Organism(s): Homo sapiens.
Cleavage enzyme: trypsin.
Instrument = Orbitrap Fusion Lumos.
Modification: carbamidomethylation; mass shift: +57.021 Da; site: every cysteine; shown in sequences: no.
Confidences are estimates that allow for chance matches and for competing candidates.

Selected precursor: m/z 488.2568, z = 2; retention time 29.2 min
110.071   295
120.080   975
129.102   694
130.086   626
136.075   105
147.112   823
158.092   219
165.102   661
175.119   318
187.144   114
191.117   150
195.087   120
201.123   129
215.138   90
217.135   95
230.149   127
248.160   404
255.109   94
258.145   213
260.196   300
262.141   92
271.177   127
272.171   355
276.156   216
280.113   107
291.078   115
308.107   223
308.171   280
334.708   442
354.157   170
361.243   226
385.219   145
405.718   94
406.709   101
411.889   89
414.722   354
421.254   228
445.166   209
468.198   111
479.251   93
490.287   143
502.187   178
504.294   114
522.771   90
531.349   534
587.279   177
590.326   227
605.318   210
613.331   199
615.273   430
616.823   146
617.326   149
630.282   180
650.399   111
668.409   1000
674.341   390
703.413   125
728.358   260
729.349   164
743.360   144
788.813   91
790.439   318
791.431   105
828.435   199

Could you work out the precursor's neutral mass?
974.499 Da [(m/z − 1.00728) × 2].

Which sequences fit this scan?
FCHGILTK (0.99)

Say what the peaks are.
y1 = 147.112, y2 = 248.160, y3 = 361.243, y5 = 531.349, y6 = 668.409, y6(2+) = 334.708, y7 = 828.435, y7(2+) = 414.722, b2 = 308.107, b3 = 445.166, b4 = 502.187, b5 = 615.273, b6 = 728.358, y1-18 = 129.102, y1-17 = 130.086, y2-18 = 230.149, y6-18 = 650.399, y7-18(2+) = 405.718, a2 = 280.113, a5 = 587.279, p-18(2+) = 479.251, LT-28 internal = 187.144, HG internal = 195.087, LT internal = 215.138, HGI internal = 308.171, HGIL internal = 421.254, CHGI internal = 468.198, imm. H = 110.071, imm. F = 120.080

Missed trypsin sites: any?
Missed cleavages: none.

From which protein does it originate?
Golgi apparatus protein 1 (GLG1, Q92896), residues 949 to 956.

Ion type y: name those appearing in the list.
y1, y2, y3, y5, y6 and y7.

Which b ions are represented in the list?
b2, b3, b4, b5 and b6.